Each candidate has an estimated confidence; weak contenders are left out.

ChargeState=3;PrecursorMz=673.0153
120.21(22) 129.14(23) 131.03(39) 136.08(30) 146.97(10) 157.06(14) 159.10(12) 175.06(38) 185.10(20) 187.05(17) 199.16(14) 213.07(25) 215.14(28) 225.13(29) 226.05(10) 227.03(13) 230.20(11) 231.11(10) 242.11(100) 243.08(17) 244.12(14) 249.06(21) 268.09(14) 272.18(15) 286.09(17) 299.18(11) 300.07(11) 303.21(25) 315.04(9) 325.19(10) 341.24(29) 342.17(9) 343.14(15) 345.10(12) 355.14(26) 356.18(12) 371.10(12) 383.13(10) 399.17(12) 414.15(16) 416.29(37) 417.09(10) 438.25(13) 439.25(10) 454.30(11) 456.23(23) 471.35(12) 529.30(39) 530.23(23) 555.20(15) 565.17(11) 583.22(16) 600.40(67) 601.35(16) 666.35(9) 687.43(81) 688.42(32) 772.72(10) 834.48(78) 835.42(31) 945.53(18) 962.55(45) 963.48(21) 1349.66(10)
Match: LQITPDSNGEQFSALIQR 0.99
PTMs: none
Elemental formula: C87H141N25O30
Monoisotopic mass: 2016.0276 Da
Mass error: -1.8 ppm
Explained intensity: 55%
Bonds covered: 12 of 17
Species: Rattus norvegicus
Observed mass: 2016.024 Da
Peak assignments:
120.21(22)[imm(F)] 129.14(23)[none] 131.03(39)[none] 136.08(30)[none] 146.97(10)[none] 157.06(14)[y1-H2O] 159.10(12)[none] 175.06(38)[y1] 185.10(20)[none] 187.05(17)[none] 199.16(14)[none] 213.07(25)[none] 215.14(28)[none] 225.13(29)[b2-NH3] 226.05(10)[none] 227.03(13)[none] 230.20(11)[none] 231.11(10)[none] 242.11(100)[b2] 243.08(17)[none] 244.12(14)[none] 249.06(21)[none] 268.09(14)[none] 272.18(15)[none] 286.09(17)[none] 299.18(11)[none] 300.07(11)[none] 303.21(25)[y2] 315.04(9)[none] 325.19(10)[none] 341.24(29)[none] 342.17(9)[none] 343.14(15)[none] 345.10(12)[none] 355.14(26)[b3] 356.18(12)[none] 371.10(12)[none] 383.13(10)[none] 399.17(12)[none] 414.15(16)[none] 416.29(37)[y3] 417.09(10)[y3+i] 438.25(13)[b4-H2O] 439.25(10)[none] 454.30(11)[none] 456.23(23)[b4] 471.35(12)[none] 529.30(39)[y4] 530.23(23)[none] 555.20(15)[none] 565.17(11)[none] 583.22(16)[none] 600.40(67)[y5] 601.35(16)[y5+i] 666.35(9)[none] 687.43(81)[y6] 688.42(32)[y6+i] 772.72(10)[none] 834.48(78)[y7] 835.42(31)[y7+i] 945.53(18)[y8-NH3] 962.55(45)[y8] 963.48(21)[y8+i] 1349.66(10)[y12]

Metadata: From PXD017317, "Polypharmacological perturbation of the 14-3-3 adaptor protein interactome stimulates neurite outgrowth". The origin of the sample is Rattus norvegicus. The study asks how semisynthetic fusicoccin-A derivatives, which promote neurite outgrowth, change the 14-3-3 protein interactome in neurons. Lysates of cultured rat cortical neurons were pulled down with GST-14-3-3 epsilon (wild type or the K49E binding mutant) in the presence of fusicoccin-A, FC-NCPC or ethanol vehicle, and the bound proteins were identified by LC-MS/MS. Sample details: material: cortical neuron lysate; time: 7 days in vitro; extract: GST-14-3-3 epsilon pull-down. The enzyme used for digestion was trypsin. Instrument | Orbitrap Fusion. Expect fragment mass errors of up to 0.5 m/z.